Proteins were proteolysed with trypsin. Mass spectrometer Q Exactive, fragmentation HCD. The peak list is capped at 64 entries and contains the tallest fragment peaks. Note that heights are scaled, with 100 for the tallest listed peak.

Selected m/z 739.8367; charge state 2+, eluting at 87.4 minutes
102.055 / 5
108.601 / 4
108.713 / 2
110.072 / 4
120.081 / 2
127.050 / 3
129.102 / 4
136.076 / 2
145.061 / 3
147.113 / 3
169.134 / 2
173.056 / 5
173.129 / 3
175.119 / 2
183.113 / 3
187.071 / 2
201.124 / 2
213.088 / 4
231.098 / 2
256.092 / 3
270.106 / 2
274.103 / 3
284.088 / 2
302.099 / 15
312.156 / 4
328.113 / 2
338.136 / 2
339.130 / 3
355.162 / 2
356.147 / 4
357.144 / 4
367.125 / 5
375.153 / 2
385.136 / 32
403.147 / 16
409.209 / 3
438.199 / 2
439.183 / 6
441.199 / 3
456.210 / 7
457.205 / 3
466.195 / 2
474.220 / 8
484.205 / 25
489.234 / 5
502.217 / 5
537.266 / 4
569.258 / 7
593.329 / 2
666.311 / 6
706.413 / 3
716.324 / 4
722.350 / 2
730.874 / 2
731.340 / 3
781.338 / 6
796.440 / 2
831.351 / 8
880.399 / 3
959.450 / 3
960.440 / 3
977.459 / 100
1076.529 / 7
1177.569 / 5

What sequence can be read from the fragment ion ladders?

Precursor m/z 739.8367, charge 2+, neutral mass 1477.659 Da.

y ions: C-terminus first, starting mass water plus a proton (19.018):
y1 147.113: +128.095 = K
y3 409.209: +262.096 = a gap that may be D + F, or M + M (this step gives no order)
y4 537.266: +128.057 = Q
y5 666.311: +129.045 = E
y6 781.338: +115.027 = D
y7 880.399: +99.061 = V
y8 977.459: +97.060 = P
y9 1076.529: +99.070 = V
y10 1177.569: +101.040 = T
Step from the final y ion to the whole peptide (MH+): 301.10 = a gap that may be D + W (this step gives no order)

Here is the b series, read from the N-terminus and starting from a proton (1.007):
b2 173.056: +172.049 = a gap that may be D + G (this step gives no order)
b3 302.099: +129.043 = E
b4 403.147: +101.048 = T
b5 502.217: +99.070 = V

The steps fix [gap 172.049]ETVPVDEQ[gap 262.096]K, where a mass stands for residues that they leave open.

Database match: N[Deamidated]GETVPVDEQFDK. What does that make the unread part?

N[Deamidated]G weighs 172.048, for the gap of 172.049.
FD weighs 262.095, for the gap of 262.096.
Whole peptide: calculated 1477.657 Da, measured 1477.659.

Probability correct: 99%
Peak labels: 977.459: y8, 385.136: b4-H2O, 484.205: b5-H2O, 403.147: b4, 302.099: b3, 474.220: a5, 569.258: int PVDEQ, 1076.529: y9, 781.338: y6, 666.311: y5, 489.234: y8(2+), 173.056: b2, 102.055: Imm-E, 502.217: b5, 1177.569: y10, 537.266: y4, 716.324: int PVDEQF, 213.088: int ET-H2O, 129.102: y1-H2O, 312.156: int PVD, 173.129: int TV-CO, 960.440: y8-NH3, 880.399: y7, 145.061: a2, 441.199: int PVDE, 274.103: a3, 183.113: int TV-H2O, 409.209: y3, 147.113: y1, 959.450: y8-H2O, 187.071: int GE, 120.081: Imm-F, 231.098: int ET, 284.088: b3-H2O, 375.153: a4, 201.124: int TV